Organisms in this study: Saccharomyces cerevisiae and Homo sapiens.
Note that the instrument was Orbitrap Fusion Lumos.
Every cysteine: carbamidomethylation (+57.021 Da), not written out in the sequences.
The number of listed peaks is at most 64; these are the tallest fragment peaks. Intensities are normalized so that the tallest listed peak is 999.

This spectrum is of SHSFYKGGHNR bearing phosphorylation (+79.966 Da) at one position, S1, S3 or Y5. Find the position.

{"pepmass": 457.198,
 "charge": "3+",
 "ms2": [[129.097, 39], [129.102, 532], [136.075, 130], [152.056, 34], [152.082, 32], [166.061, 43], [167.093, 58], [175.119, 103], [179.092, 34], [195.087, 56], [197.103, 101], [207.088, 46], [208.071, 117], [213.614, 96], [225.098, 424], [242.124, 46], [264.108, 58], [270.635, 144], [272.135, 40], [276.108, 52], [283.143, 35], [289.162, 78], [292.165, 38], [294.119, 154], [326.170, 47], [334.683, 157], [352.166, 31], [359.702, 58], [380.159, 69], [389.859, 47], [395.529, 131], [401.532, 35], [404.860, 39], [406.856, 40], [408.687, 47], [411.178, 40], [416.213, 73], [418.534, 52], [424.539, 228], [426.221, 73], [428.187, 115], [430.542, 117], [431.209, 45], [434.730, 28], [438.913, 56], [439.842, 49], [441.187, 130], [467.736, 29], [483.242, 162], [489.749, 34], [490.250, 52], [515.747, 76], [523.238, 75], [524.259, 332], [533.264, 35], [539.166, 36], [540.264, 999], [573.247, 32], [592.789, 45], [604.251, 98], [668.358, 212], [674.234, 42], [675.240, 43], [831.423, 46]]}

Placement on S3 fits b2 at 225.098 and y9^2 at 573.247; placement on S1 does not. ion(s): y7^2 at 416.213, b4 at 539.166 and y7 at 831.423 | fits: S3 | does not fit: Y5. The peptide is SHS[+79.9663]FYKGGHNR, with the modification on S3.

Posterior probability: 0.99
Annotation:
| m/z | ion |
|---|---|
| 136.08 | imm. Y |
| 167.09 | internal GH-28 |
| 175.12 | y1 |
| 195.09 | internal GH |
| 197.10 | a2 |
| 207.09 | b2-18 |
| 213.61 | y3^2 |
| 225.10 | b2 |
| 242.12 | y4^2 |
| 270.64 | y5^2 |
| 272.14 | y2-17 |
| 289.16 | y2 |
| 292.17 | internal YK |
| 294.12 | b3-98 |
| 326.17 | y6-17^2 |
| 334.68 | y6^2 |
| 416.21 | y7^2 |
| 424.54 | precursor-98^3 |
| 426.22 | y3 |
| 428.19 | y10^3 |
| 441.19 | b4-98 |
| 483.24 | y4 |
| 489.75 | y8^2 |
| 523.24 | y5-17 |
| 524.26 | y9-98^2 |
| 539.17 | b4 |
| 540.26 | y5 |
| 573.25 | y9^2 |
| 592.79 | y10-98^2 |
| 604.25 | b5-98 |
| 668.36 | y6 |
| 831.42 | y7 |